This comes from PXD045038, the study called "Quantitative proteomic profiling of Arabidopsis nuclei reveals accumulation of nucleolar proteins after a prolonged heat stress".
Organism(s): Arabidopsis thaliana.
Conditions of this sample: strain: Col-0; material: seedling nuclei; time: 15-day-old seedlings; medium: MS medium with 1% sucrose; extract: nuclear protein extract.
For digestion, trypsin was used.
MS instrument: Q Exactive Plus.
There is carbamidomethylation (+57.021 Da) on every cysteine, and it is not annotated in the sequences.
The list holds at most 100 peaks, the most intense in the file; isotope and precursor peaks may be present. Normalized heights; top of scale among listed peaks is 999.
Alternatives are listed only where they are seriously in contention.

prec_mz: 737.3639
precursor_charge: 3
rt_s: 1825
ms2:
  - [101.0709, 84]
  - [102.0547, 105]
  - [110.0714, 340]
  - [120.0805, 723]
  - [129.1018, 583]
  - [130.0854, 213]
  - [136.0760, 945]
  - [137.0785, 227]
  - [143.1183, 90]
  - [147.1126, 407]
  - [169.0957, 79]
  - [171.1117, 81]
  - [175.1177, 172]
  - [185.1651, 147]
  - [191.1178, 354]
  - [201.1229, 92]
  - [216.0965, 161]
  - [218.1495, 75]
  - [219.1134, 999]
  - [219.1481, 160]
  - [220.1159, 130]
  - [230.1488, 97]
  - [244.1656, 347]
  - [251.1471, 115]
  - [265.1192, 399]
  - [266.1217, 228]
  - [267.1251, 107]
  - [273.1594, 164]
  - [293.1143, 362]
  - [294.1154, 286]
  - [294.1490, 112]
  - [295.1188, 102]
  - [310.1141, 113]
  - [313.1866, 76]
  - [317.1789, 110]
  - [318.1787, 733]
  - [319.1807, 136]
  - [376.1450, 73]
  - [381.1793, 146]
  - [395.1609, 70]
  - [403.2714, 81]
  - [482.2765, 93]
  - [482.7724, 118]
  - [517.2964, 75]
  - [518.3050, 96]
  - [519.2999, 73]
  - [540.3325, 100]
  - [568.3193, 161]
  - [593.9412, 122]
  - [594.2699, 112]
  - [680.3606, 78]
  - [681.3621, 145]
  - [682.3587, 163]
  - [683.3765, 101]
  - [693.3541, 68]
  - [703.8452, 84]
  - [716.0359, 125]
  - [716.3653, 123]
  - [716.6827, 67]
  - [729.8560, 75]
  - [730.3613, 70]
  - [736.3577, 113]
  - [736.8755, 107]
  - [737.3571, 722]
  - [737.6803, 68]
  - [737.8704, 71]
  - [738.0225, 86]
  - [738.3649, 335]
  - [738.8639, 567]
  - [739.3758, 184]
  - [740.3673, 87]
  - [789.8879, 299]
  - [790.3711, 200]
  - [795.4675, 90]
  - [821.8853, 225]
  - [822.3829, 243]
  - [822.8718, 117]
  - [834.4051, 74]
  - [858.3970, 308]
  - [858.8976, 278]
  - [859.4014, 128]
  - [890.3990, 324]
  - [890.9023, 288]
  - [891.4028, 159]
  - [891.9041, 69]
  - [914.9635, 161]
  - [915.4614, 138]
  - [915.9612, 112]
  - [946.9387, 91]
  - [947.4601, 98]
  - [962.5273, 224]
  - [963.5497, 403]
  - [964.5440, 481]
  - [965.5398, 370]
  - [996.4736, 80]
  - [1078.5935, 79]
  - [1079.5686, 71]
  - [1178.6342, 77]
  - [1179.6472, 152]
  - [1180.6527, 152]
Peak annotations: y1 +K at 147.1126 | y2 +M[Oxidation] at 294.1490 | y3 +S at 381.1793 | y14^2 at 821.8853 | y15^2 +H at 890.3990 | y16^2 +I at 946.9387 | y17^2 +V at 996.4736 | b2 +FA at 219.1134 | b3 +V at 318.1787 | b5 +IH at 568.3193 | b7 +GD at 740.3673 | y1-H2O at 129.1018 | y1-NH3 at 130.0854 | y2-CH4SO at 230.1488 | y3-CH4SO at 317.1789 | b9-H2O at 947.4601 | a2 at 191.1178 | precursor^3 at 737.3571 | internal-HGD at 310.1141 | immonium Q at 101.0709 | immonium H at 110.0714 | immonium F at 120.0805 | immonium Y at 136.0760 | immonium Y+i at 137.0785 | b2+i at 220.1159 | b3+i at 319.1807 | y14^2+i at 822.3829 | y15^2+i at 890.9023 | y15^2+2i at 891.4028 | y15^2+3i at 891.9041
Interpretation: FAVIHGDQPRPDVSFYSM[Oxidation]K - high
Modified residues: oxidation on M18; Formula: C100H148N26O29S; Monoisotopic mass: 2209.0626 Da; Mass error: +3.3 ppm; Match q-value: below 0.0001; Precursor neutral mass: 2209.070 Da; Order not fixed by the main ion series: F1-A2, G6-D7, Q8-Y16